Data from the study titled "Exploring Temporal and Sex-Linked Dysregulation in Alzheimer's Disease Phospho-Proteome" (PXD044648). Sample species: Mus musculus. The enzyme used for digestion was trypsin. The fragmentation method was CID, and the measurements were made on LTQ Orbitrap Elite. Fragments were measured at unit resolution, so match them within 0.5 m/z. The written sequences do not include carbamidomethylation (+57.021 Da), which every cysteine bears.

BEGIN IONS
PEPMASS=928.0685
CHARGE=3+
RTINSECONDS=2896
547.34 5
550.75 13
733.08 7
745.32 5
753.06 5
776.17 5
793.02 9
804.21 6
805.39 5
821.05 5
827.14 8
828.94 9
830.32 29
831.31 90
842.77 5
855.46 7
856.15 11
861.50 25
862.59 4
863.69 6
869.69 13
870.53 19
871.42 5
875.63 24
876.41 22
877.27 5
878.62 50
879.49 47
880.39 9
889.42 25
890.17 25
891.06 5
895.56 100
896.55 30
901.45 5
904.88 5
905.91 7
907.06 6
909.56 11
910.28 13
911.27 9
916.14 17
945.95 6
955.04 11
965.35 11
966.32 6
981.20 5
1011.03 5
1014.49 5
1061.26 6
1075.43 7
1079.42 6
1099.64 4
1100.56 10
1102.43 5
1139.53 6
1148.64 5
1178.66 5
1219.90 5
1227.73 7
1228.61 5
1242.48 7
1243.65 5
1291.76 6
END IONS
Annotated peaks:
y5	547.34
y9	875.63
y11 +PQ	1100.56
y11^2	550.75
y18^2	955.04
y21^2 +EEE	1148.64
y23^2 +GT	1227.73
y25^2 +GA	1291.76
y25^3	861.50
b8	745.32
b17^2	890.17
y16-H2O^2	827.14
y21-H3PO4^2	1099.64
y23-H3PO4^2	1178.66
b11-H3PO4	1014.49
b16-H3PO4^2	793.02
precursor-H3PO4^3	895.56
Peptide: AEGAGTEEEGT[Phospho]PKESEPQAAADATEVK (prob. 0.55); alternatively AEGAGTEEEGTPKES[Phospho]EPQAAADATEVK (prob. 0.45)
Positional isomers that this scan does not fully resolve.
Neutral mass: 2781.184 Da